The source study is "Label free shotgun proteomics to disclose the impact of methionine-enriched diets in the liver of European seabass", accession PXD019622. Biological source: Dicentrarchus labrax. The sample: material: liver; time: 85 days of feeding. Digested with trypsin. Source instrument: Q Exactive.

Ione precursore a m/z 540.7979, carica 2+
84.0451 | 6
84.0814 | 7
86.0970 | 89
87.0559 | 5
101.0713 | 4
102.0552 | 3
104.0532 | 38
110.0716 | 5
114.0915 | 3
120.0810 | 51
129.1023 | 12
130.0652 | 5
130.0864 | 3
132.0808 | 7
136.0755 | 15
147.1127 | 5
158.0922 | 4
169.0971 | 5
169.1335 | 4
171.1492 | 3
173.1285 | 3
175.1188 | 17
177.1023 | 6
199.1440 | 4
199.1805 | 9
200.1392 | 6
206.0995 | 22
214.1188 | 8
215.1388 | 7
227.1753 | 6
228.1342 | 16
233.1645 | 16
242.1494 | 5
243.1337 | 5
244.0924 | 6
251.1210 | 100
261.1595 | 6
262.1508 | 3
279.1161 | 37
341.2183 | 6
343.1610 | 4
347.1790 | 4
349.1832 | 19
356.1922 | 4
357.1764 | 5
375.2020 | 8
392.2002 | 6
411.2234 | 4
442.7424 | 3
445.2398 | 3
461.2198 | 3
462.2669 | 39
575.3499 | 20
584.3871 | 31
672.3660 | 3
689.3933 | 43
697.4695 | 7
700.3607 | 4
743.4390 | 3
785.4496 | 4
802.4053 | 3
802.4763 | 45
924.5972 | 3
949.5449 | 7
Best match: MFLNLLSSR
Estimated probability: 0.99
Modifications: none
Monoisotopic mass: 1079.5798 Da
Backbone bonds with an ion: 8 of 8
Neutral mass: 1079.581 Da
Order not shown by the fragments: none
Marked peaks:
a_2: 251.1210
imm(L/I): 86.0970
imm(F): 120.0810
y_7: 802.4763
y_6: 689.3933
y_4: 462.2669
imm(M): 104.0532
b_2: 279.1161
y_5: 575.3499
y_3: 349.1832
y_1: 175.1188
int LN: 228.1342
int FL-CO: 233.1645
int LL-CO: 199.1805
int FLN: 375.2020
y_8: 949.5449
b_3: 392.2002
int LNL: 341.2183
int LN-CO: 200.1392
int LL: 227.1753
int FL: 261.1595
imm(N): 87.0559
y_1-NH3: 158.0922
y_7-NH3: 785.4496
y_2: 262.1508
y_6-NH3: 672.3660
y_4-NH3: 445.2398
Apparently also in the isolation window: VNEILQNILPALKR (3+), giving b_2 214.1188, b_3 343.1610, y_5 584.3871, y_6 697.4695, y_8 924.5972